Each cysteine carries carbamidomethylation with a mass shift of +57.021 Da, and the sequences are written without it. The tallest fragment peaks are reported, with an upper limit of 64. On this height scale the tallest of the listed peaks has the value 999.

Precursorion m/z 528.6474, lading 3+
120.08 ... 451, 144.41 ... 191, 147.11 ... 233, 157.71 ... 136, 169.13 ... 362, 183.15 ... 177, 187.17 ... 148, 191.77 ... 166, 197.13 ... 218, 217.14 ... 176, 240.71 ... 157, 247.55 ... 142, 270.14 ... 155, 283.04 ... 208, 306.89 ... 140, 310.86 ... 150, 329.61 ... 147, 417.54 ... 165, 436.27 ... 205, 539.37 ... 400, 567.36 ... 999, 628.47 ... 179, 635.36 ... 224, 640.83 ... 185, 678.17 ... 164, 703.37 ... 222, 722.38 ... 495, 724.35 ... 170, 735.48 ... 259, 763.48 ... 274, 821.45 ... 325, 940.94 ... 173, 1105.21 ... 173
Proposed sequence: RIPSLPVVSFNIGGK - 0.90
Chemical formula: C73H122N20O19
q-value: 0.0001
From protein: Cathepsin D-like (napsa, A0A671WI31)
Species: Sparus aurata
Measured neutral mass: 1582.920 Da
Assignments: immonium F 120.08, y1 147.11, int PV-CO 169.13, int PV 197.13, b4-H2O 436.27, a5 539.37, b5 567.36, y6 635.36, y7 722.38, b7 763.48, y8 821.45

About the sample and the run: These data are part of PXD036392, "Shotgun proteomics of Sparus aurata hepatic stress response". The specimen is from Sparus aurata. Conditions of this sample: material: liver; trial: net handling; time: 45 days. Protease: trypsin. Instrument used: Q Exactive.